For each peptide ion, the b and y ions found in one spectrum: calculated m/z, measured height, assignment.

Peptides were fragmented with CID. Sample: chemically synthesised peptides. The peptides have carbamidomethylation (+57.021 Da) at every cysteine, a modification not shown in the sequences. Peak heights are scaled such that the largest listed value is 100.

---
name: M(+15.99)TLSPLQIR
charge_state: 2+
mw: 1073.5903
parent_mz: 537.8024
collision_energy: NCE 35
mz: [175.12,249.09,265.18,288.20,313.70,357.22,362.17,416.26,449.21,464.28,546.26,626.40,659.34,713.43,787.40,826.51,900.49,927.56]
rel: [4,49,1,10,7,2,27,5,27,1,1,73,2,100,5,40,4,3]
label: ["y1","b2","y4 2+","y2","y5 2+","y6 2+","b3","y3","b4","y8 2+","b5","y5","b6","y6","b7","y7","b8","y8"]

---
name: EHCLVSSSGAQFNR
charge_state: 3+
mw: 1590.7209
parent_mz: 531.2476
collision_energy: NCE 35
mz: [175.12,214.07,218.62,267.11,282.65,289.16,318.17,320.15,346.68,363.67,390.19,407.18,427.14,433.71,436.23,450.70,477.23,479.21,514.73,540.22,564.29,578.76,583.30,635.33,639.29,652.29,663.32,692.35,709.31,726.32,779.38,813.36,866.41,900.39,953.44,957.41,1028.45,1052.51]
rel: [12,7,4,2,18,26,14,8,21,8,42,11,4,23,100,26,47,36,68,7,83,80,4,34,31,38,5,69,27,19,21,11,6,11,8,7,5,1]
label: ["y1","b3 2+","y3 2+","b2","y4 2+","y2","y5 2+","b5 2+","y6 2+","b6 2+","y7 2+","b7 2+","b3","y8 2+","y3","b8 2+","y9 2+","b9 2+","b10 2+","b4","y4","b11 2+","y11 2+","y5","b5","b12 2+","y12 2+","y6","b13 2+","b6","y7","b7","y8","b8","y9","b9","b10","y10"]

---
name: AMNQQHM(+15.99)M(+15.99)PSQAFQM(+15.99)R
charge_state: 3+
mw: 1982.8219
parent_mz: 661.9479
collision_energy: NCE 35
mz: [203.08,225.61,299.14,317.13,322.15,334.66,398.69,429.17,442.21,445.19,450.21,490.73,502.69,551.22,564.25,573.24,594.73,597.28,637.77,668.32,694.28,706.30,710.30,767.82,770.33,796.38,831.84,834.36,857.34,883.41,891.38,905.36,956.90,980.46,1004.37,1127.50,1188.46,1316.52,1387.56]
rel: [2,1,3,5,6,5,4,10,1,9,16,38,26,6,8,15,85,50,19,17,19,26,7,9,10,42,4,24,8,11,100,5,1,28,26,1,2,1,1]
label: ["b2","y3 2+","y4 2+","b3","y2","y5 2+","y6 2+","b7 2+","y7 2+","b4","y3","y8 2+","b8 2+","b9 2+","y9 2+","b5","b10 2+","y4","y10 2+","y5","b12 2+","y11 2+","b6","b13 2+","y12 2+","y6","b14 2+","y13 2+","b7","y7","y14 2+","b15 2+","y15 2+","y8","b8","y9","b10","b11","b12"]